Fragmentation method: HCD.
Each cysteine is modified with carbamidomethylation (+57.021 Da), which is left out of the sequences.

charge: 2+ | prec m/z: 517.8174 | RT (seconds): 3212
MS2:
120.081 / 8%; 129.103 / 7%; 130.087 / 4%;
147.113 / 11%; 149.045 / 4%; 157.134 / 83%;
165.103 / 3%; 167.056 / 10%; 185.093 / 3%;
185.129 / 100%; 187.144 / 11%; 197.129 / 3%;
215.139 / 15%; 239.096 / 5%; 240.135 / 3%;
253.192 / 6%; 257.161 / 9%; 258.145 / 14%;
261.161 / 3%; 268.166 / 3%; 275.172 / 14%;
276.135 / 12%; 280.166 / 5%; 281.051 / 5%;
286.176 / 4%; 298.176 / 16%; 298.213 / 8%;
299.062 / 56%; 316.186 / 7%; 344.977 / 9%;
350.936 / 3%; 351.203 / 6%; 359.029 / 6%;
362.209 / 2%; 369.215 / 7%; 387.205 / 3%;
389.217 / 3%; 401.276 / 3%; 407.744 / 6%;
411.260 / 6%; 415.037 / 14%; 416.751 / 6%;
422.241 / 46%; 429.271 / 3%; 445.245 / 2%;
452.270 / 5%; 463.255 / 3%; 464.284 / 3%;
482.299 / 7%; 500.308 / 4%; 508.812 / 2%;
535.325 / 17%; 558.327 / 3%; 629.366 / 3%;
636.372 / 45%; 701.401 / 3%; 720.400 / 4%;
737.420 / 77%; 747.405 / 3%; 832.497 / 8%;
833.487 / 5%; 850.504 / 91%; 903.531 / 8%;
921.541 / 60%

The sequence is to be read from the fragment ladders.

The precursor is at m/z 517.8174, its charge is 2+, and its neutral mass is 1033.620 Da.

y-ion ladder, read starting at the C-terminus, from H2O plus a proton (19.018):
y1 147.113: +128.095 = K
y2 275.172: +128.059 = Q
y3 422.241: +147.069 = F
y4 535.325: +113.084 = L/I
y5 636.372: +101.047 = T
y6 737.420: +101.048 = T
y7 850.504: +113.084 = L/I
y8 921.541: +71.037 = A
From the last y ion up to MH+: 113.09 = L/I

The b-ion series, read from the N-terminus, with a start of 1.007 (one proton):
b2 185.129: +184.122 = possibly A + L/I (order not shown)
b3 298.213: +113.084 = L/I
b5 500.308: +202.095 = possibly A + M, or T + T (order not shown)

matched_peptide = IALTTIFQK; calculated_mass = 1033.617 Da. The ladders do not distinguish L from I.

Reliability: secure
Peak labels: immonium F (120.081), y1-H2O (129.103), y1-NH3 (130.087), y1 (147.113), a2 (157.134), b2 (185.129), internal-LT-CO (187.144), internal-LT-H2O (197.129), internal-LT (215.139), y2-H2O (257.161), y2-NH3 (258.145), internal-IF (261.161), y4^2+ (268.166), y2 (275.172), internal-FQ (276.135), internal-ALT (286.176), internal-LTT-H2O (298.176), b3 (298.213), internal-LTT (316.186), internal-TIF (362.209), y6^2+ (369.215), internal-IFQ (389.217), y7-H2O^2+ (416.751), y3 (422.241), internal-LTTI (429.271), y8-H2O^2+ (452.270), internal-TTIF (463.255), b5-H2O (482.299), b5 (500.308), prec-H2O^2+ (508.812), y4 (535.325), y5 (636.372), y6-NH3 (720.400), y6 (737.420), y7-H2O (832.497), y7 (850.504), y8-H2O (903.531), y8 (921.541)